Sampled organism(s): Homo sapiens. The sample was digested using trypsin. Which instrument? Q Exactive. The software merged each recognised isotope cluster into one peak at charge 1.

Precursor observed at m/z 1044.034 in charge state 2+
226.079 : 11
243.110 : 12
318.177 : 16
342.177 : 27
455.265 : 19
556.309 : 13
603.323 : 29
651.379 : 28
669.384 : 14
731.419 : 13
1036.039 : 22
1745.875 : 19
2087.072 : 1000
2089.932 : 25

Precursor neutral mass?
(m/z − 1.00728) × 2 = 2086.053 Da.

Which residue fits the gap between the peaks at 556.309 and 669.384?
Subtraction gives 113.075, which matches the residue mass of leucine or isoleucine (L/I) (113.084).

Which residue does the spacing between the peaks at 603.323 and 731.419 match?
The residue mass of lysine (K) is 128.095, which matches the gap of 128.096.

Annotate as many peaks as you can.
  226.079 b2-NH3
  243.110 b2
  318.177 y3
  342.177 b3
  455.265 b4
  556.309 b5
  603.323 y5
  651.379 b6-H2O
  669.384 b6
  731.419 y6
  1745.875 y14

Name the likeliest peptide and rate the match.
1) NQVLTLEEWQDKWVNGK [firm, 99%]

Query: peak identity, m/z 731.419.
Identity of m/z 731.419: y6 - the last 6 residues (KWVNGK), charge 1+.

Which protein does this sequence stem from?
Thiopurine S-methyltransferase (TPMT, P51580), residues 21 to 37.

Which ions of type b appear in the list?
b2, b3, b4, b5 and b6.

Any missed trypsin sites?
1, located after K12.